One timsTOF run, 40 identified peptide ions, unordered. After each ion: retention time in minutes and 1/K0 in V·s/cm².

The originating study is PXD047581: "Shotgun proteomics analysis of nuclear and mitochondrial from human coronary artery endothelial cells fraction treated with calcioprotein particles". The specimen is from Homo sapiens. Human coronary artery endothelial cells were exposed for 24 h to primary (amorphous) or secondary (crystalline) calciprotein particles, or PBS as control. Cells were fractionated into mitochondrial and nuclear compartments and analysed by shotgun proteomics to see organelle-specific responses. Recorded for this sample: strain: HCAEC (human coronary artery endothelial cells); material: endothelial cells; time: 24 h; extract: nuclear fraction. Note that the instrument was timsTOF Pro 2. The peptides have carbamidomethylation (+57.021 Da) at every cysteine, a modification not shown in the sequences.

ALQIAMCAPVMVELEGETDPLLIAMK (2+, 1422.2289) RT 53.4 min; 1/K0 = 1.454
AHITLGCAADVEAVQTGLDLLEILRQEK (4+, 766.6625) RT 51.9 min; 1/K0 = 1.006
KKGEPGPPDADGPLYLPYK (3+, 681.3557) RT 25.2 min; 1/K0 = 0.897
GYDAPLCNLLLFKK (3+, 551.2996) RT 42.6 min; 1/K0 = 0.837
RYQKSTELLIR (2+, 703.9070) RT 10.8 min; 1/K0 = 1.008
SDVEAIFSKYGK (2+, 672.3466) RT 25.6 min; 1/K0 = 0.986
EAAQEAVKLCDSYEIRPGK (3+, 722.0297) RT 21.1 min; 1/K0 = 0.950
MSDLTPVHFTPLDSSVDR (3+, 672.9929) RT 36.3 min; 1/K0 = 0.861
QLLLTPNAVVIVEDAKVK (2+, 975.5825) RT 42.9 min; 1/K0 = 1.271
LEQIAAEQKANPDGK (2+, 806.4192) RT 10.4 min; 1/K0 = 1.054
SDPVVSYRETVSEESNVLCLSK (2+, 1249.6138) RT 35.6 min; 1/K0 = 1.296
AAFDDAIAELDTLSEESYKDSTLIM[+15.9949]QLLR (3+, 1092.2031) RT 54.3 min; 1/K0 = 1.101
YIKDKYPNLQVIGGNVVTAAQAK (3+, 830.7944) RT 30.8 min; 1/K0 = 0.976
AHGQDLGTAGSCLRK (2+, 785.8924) RT 8.5 min; 1/K0 = 1.064
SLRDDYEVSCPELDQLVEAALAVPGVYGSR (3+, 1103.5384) RT 52.4 min; 1/K0 = 1.074
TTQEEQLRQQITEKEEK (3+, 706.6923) RT 13.6 min; 1/K0 = 0.946
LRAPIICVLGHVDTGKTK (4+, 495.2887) RT 26.3 min; 1/K0 = 0.794
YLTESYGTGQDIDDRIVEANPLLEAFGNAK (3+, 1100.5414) RT 49.4 min; 1/K0 = 1.096
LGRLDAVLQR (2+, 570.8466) RT 20.4 min; 1/K0 = 0.937
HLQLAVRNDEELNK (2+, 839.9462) RT 14.2 min; 1/K0 = 1.099
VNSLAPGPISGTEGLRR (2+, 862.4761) RT 21.5 min; 1/K0 = 1.107
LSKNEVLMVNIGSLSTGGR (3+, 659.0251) RT 35.4 min; 1/K0 = 0.857
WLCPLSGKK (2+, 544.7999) RT 16.4 min; 1/K0 = 0.876
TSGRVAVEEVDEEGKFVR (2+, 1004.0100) RT 18.7 min; 1/K0 = 1.137
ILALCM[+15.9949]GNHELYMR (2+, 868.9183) RT 27.3 min; 1/K0 = 1.156
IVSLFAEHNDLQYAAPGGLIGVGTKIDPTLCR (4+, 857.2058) RT 46.5 min; 1/K0 = 1.072
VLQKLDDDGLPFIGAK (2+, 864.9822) RT 36.6 min; 1/K0 = 1.112
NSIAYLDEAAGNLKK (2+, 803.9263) RT 25.7 min; 1/K0 = 1.101
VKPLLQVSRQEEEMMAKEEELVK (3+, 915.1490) RT 35.1 min; 1/K0 = 1.129
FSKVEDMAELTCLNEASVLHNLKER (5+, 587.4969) RT 38.7 min; 1/K0 = 0.846
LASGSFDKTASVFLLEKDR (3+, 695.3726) RT 32.2 min; 1/K0 = 0.999
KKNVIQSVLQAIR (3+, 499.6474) RT 31.5 min; 1/K0 = 0.790
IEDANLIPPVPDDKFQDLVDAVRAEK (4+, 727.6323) RT 46.7 min; 1/K0 = 0.890
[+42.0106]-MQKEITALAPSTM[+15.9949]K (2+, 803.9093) RT 30.4 min; 1/K0 = 1.066
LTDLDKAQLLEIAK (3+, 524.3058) RT 32.7 min; 1/K0 = 0.877
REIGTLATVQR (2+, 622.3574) RT 12.3 min; 1/K0 = 0.914
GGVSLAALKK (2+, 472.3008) RT 13.8 min; 1/K0 = 0.836
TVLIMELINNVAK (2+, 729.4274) RT 51.2 min; 1/K0 = 1.049
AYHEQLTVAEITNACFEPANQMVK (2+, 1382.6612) RT 38.5 min; 1/K0 = 1.386
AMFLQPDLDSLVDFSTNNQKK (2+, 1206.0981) RT 47.4 min; 1/K0 = 1.375